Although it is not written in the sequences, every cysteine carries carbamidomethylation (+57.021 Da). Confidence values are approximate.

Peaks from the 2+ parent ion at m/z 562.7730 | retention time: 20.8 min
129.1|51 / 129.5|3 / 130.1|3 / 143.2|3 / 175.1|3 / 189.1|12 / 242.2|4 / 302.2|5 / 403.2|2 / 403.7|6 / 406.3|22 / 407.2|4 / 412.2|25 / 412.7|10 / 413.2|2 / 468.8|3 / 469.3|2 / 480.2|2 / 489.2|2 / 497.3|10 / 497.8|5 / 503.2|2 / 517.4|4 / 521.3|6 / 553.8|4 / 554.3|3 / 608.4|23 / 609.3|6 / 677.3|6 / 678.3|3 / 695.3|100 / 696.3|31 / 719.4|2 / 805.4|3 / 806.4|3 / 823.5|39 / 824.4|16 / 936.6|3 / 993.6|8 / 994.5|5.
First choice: MGIKSSDSSGR
Probability correct: 99%
Alternatives: none
Formula: C43H77N15O18S
Calculated monoisotopic mass: 1123.5292 Da
Precursor error: +2.0 ppm
Matched intensity: 72%
Bonds covered: 8 of 10
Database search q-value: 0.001
Precursor neutral mass: 1123.531 Da
Stretches of unproven order: S8-G10
Ion assignments: [(175.1, "y(1)"), (406.3, "y(4)"), (521.3, "y(5)"), (608.4, "y(6)"), (695.3, "y(7)"), (823.5, "y(8)"), (412.7, "y(8)++"), (936.6, "y(9)"), (468.8, "y(9)++"), (993.6, "y(10)"), (497.3, "y(10)++"), (189.1, "b(2)"), (517.4, "b(5)"), (719.4, "b(7)"), (503.2, "y(5)-H2O"), (677.3, "y(7)-H2O"), (805.4, "y(8)-H2O"), (553.8, "parent-H2O++"), (407.2, "y(4) iso1"), (609.3, "y(6) iso1"), (696.3, "y(7) iso1"), (824.4, "y(8) iso1"), (994.5, "y(10) iso1")]

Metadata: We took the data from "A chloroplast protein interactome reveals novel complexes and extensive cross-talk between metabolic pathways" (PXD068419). Sample species: Chlamydomonas reinhardtii. Cryo-ground cells, digitonin solubilization, anti-FLAG magnetic bead pull-down with 3xFLAG peptide elution, short SDS-PAGE, in-gel trypsin digestion; nanoLC C18 30-min gradient, Orbitrap Fusion Lumos DDA positive mode, HCD ion-trap MS2. Sample details: material: cells; genotype: expressing Venus-3xFLAG-tagged chloroplast protein; treatment: anti-FLAG affinity purification; medium: TP medium, air bubbling, 150 umol photons m-2 s-1 light; extract: FLAG pull-down eluate, in-gel tryptic digest. Cleavage enzyme: trypsin. The data come from Orbitrap Fusion Lumos. Expect fragment mass errors of up to 0.5 m/z.